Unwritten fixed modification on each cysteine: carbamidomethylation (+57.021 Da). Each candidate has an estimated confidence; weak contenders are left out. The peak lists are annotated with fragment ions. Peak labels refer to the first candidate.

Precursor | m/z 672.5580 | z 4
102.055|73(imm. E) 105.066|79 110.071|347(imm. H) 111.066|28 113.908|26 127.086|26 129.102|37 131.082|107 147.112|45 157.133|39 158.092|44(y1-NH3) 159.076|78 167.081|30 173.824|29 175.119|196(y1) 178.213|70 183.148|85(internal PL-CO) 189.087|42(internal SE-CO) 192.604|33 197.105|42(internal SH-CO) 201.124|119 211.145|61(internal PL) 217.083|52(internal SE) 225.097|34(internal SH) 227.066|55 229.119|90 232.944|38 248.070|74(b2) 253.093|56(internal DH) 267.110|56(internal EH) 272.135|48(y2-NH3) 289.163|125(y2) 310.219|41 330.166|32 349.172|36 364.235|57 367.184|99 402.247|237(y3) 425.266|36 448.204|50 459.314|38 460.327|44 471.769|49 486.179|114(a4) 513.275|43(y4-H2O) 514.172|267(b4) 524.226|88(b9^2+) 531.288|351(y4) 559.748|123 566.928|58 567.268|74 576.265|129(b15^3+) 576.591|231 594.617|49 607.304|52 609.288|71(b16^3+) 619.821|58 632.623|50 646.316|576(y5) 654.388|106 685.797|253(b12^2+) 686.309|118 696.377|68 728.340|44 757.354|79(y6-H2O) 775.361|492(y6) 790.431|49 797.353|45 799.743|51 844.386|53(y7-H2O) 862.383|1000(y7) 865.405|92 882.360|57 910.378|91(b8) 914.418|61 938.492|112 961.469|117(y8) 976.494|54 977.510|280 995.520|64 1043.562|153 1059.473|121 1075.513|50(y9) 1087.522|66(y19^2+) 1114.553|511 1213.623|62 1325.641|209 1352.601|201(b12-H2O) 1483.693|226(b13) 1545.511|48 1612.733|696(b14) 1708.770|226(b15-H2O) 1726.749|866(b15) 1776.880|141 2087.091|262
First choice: SCEHPLADHVSHLENVSEDEINR (prob. 99%)
Modified residues: only the fixed ones; Explained intensity: 61%; Stretches of unproven order: S1-C2, E3-H4, P5-D8, V10-H12

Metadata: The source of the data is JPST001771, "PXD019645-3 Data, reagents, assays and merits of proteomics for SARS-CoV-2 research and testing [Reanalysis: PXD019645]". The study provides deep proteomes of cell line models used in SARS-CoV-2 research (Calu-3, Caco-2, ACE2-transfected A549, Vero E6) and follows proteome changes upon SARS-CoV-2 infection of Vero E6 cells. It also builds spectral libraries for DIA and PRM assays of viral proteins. Proteins were cut into peptides with trypsin. Acquisition was done on Orbitrap Fusion Lumos.